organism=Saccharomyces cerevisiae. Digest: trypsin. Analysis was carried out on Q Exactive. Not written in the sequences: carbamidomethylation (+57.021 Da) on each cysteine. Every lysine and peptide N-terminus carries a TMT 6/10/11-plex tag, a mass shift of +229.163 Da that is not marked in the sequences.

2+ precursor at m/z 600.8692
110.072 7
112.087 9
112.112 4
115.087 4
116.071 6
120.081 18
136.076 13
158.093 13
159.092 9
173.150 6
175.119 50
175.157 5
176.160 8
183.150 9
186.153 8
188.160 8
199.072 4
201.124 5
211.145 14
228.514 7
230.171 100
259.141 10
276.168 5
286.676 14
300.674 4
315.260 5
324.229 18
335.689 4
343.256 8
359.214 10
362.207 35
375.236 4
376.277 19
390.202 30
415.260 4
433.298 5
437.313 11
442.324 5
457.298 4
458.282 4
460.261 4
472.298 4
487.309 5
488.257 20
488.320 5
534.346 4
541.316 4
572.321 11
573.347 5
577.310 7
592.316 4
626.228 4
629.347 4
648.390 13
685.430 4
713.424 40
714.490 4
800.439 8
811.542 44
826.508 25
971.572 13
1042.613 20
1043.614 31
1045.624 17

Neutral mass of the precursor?
1199.724 Da, calculated as (m/z − 1.00728) × 2.

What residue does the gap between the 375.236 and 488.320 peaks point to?
The observed gap, 113.084, agrees with the residue mass of leucine or isoleucine (L/I), 113.084.

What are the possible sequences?
CPIILVTR (0.99)

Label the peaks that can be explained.
230.17	cleaved tag
175.12	y1
811.54	y7
713.42	b4
362.21	a1
390.20	b1
826.51	b5
324.23	PII internal
158.09	y1-NH3
437.31	PIIL internal
259.14	y2-NH3
112.09	imm R-NH3
276.17	y2
488.32	y4
375.24	y3
714.49	y6
685.43	a4

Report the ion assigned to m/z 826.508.
The m/z 826.508 peak is b5, meaning the first 5 residues (CPIIL), charge 1+.